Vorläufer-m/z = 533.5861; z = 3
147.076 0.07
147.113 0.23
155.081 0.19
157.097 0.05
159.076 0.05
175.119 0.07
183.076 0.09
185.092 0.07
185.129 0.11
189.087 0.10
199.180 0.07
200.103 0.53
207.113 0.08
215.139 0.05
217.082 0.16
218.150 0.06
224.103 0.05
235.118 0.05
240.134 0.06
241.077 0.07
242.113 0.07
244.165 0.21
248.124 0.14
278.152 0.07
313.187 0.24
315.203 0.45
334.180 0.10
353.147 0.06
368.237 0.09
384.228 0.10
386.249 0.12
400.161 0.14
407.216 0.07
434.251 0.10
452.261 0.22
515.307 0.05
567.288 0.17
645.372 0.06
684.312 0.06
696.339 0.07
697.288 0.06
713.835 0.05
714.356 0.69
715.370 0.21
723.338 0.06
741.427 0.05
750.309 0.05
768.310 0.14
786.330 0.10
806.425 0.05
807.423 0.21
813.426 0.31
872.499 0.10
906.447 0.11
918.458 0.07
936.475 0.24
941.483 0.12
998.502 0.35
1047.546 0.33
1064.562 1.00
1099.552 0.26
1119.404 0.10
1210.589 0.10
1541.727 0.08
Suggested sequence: GPSEETGGAVFDHPAK - confident, 99%
Theoretical neutral mass: 1597.7372 Da | Precursor error: -0.5 ppm | Matched intensity: 47% | Bond coverage: 13 of 15 | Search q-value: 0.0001 | Source protein: Cyclin-T1 (CCNT1, O60563) | Position in protein: 575-590 | Protein's organism: Homo sapiens | Order not fixed by the main ion series: G8-A9
Ion assignments: 714.36 -> y6, 315.20 -> y3, 998.50 -> y10, 813.43 -> y7, 1099.55 -> y11, 147.11 -> y1, 452.26 -> y4, 155.08 -> b2, 567.29 -> y5, 217.08 -> int(SE), 768.31 -> b9-H2O, 400.16 -> int(FDH), 941.48 -> y9, 1210.59 -> y12-H2O, 434.25 -> y4-H2O, 189.09 -> int(SE-CO), 786.33 -> b9, 1541.73 -> y15, 407.22 -> y7++, 242.11 -> b3, 185.09 -> int(PS), 353.15 -> b4-H2O, 218.15 -> y2, 159.08 -> int(TG), 713.84 -> y14-H2O++, 235.12 -> int(HP), 224.10 -> b3-H2O, 157.10 -> int(PS-CO)

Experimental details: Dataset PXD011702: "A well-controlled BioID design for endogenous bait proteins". In terms of species, the sample is from Homo sapiens. The study develops a BioID proximity-labelling design for endogenous p53 in which a T2A-BirA* module is knocked into the TP53 locus and a base editor converts T2A cleavage into a p53-BirA* fusion, giving isogenic control and bait populations. Endogenous-design samples are compared with forced overexpression of p53-BirA* and parental controls by label-free quantification after doxorubicin treatment, in biological triplicate. Sample conditions: strain: HCT116; material: cells; treatment: doxorubicin and biotin; dose: doxorubicin 1 µM; biotin 50 µM; time: 24 h; medium: McCoy's 5A with dialyzed FBS; extract: streptavidin enrichment of biotinylated proteins. Peptides were generated by digestion with trypsin. Measurements were performed with Q Exactive as the instrument. Charge deconvolution was applied to those fragments whose charge was readable.